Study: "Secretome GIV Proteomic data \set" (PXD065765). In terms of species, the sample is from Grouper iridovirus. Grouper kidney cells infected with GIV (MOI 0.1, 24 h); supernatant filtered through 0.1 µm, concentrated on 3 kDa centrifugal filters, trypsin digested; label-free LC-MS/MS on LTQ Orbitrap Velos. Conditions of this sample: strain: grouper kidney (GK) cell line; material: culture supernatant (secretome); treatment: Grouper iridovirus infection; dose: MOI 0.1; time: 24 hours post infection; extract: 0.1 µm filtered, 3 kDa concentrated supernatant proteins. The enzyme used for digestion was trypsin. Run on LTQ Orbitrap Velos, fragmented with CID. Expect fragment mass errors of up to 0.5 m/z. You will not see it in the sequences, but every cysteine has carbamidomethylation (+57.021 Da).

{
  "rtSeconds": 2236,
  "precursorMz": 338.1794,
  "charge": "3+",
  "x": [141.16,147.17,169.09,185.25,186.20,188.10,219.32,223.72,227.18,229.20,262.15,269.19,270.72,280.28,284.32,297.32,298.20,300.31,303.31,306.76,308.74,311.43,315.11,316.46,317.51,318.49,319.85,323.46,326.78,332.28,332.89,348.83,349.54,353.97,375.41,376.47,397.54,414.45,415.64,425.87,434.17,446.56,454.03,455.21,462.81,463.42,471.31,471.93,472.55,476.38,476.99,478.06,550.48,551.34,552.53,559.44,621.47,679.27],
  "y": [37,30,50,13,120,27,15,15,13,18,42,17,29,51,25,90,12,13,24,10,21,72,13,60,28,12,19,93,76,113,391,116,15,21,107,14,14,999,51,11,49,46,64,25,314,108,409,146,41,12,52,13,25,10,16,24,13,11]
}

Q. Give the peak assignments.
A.
147.17  y1
262.15  y2
375.41  y3
559.44  y5
280.28  y5^2
348.83  y6^2
414.45  y7^2
471.31  y8^2
186.20  b2
284.32  b5^2
332.28  p-18^3
376.47  y3 M+1

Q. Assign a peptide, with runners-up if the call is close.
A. ANMHLAIDK
Confidence: high
Alternatives: nothing close

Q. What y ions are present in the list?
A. y1, y2, y3, y5, y6, y7 and y8.